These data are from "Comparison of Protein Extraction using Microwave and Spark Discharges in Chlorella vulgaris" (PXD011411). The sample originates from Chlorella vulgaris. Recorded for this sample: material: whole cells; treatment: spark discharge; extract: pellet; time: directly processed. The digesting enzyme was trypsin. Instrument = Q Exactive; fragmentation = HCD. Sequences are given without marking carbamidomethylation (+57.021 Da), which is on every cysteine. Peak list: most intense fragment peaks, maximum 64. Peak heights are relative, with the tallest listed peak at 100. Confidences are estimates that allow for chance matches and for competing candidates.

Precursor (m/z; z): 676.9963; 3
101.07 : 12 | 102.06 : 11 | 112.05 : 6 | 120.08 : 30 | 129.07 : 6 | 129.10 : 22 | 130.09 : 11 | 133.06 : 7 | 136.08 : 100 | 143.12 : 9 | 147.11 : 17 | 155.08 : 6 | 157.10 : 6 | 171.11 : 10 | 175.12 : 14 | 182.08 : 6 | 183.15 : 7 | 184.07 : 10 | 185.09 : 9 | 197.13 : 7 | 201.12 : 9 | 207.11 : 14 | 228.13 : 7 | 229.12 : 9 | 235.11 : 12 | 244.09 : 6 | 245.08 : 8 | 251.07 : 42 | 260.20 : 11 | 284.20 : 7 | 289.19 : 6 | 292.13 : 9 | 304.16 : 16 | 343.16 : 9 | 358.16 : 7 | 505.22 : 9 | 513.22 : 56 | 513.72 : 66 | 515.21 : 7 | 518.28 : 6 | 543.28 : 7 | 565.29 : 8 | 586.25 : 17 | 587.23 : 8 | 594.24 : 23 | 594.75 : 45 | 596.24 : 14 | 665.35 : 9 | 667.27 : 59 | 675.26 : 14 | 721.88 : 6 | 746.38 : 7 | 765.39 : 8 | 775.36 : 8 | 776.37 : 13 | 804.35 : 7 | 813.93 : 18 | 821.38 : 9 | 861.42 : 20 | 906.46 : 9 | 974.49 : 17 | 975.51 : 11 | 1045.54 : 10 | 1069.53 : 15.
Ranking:
1. YAGVTTNNYALDEVEELK [0.99]
PTMs: none | Molecular formula: C89H137N21O33 | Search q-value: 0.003 | From protein: Photosystem I reaction center subunit IV (D9Q98_003953, A0A9D4TRA9)
Assignments: 136.08 = immonium Y, 129.10 = y1-H2O, 861.42 = y7, 147.11 = y1, 974.49 = y8, 207.11 = a2, 235.11 = b2, 260.20 = y2, 102.06 = immonium E, 130.09 = y1-NH3, 1045.54 = y9, 292.13 = b3, 821.38 = b8, 746.38 = y6, 804.35 = b8-NH3, 228.13 = internal AGV, 358.16 = internal LDE, 518.28 = y4